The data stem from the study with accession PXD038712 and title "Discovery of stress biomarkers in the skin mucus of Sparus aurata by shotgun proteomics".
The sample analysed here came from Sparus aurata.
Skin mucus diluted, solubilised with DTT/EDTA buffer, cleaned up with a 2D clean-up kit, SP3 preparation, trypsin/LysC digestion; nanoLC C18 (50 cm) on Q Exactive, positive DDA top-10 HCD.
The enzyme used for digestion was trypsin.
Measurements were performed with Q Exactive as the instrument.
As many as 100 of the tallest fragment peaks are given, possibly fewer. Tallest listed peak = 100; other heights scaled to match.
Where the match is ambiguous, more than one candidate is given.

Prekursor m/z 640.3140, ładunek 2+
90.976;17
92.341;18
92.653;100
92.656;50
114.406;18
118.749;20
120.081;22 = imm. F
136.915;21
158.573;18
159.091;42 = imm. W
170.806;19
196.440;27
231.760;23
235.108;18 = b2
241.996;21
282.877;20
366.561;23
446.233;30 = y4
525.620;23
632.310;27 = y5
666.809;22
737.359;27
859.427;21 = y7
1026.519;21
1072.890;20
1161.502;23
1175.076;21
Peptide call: FSWNLWPSSR
ID confidence: fairly confident
Modifications: none | Molecular formula: C61H82N16O15 | Monoisotopic mass: 1278.6146 Da | Share of listed intensity explained: 22% | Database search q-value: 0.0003 | Protein: Protein transport protein SEC23 (SEC23B, A0A671TXD4) | Neutral mass: 1278.613 Da | Residues whose order the peaks leave open: F1-S2, N4-L5, P7-R10